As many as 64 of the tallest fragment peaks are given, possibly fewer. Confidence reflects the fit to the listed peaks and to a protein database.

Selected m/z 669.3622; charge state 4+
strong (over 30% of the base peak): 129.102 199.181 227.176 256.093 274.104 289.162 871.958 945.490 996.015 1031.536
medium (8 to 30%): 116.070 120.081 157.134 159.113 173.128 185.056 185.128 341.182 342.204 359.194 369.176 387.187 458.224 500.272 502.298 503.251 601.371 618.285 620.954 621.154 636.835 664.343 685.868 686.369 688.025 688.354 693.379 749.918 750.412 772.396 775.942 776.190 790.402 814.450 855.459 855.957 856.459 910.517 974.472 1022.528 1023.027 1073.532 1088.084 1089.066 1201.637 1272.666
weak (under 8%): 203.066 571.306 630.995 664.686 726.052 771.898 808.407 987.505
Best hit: IIDSAIATFDELIAKVNNKDVDNR
Estimated confidence: good, 90%
Modifications: none
Molecular formula: C116H192N32O40
Theoretical neutral mass: 2673.3974 Da
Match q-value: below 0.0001
From protein: Uncharacterized protein (Celly_0510, F0RA16)
Residues: 40-63
Species: Cellulophaga lytica
Order taken from the database: S4-A5, N17-K19, V21-D22, N23-R24
Peak assignments: Imm-F 120.081 | int AI-CO 157.134 | int DS-H2O 185.056 | int AI 185.128 | a2 199.181 | int DS 203.066 | b2 227.176 | int DSA-H2O 256.093 | int DSA 274.104 | y2 289.162 | b3 342.204 | int IDSA 387.187 | int KDVD 458.224 | b5 500.272 | y4 503.251 | y5 618.285 | y11²⁺ 636.835 | y17³⁺ 664.343 | y18³⁺ 688.025 | y18³⁺+i 688.354 | y12²⁺ 693.379 | y13²⁺ 749.918 | y13²⁺+i 750.412 | y14²⁺ 814.450 | y15²⁺ 871.958 | y16²⁺ 945.490 | y8 974.472 | y17-NH3²⁺ 987.505 | y17²⁺ 996.015 | y18-H2O²⁺ 1022.528 | y18-NH3²⁺ 1023.027 | y18²⁺ 1031.536 | y9 1073.532 | y19²⁺ 1088.084 | y10 1201.637 | y11 1272.666

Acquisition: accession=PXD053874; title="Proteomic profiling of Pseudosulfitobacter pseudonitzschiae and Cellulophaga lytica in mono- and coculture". The study covers Cellulophaga lytica and Pseudosulfitobacter pseudonitzschiae. Sample details: material: cells from agar colonies; medium: RMAR agar (1.2% agar). Digestion enzyme: trypsin. The measurements used Orbitrap Exploris 480 as the mass spectrometer and HCD for fragmentation.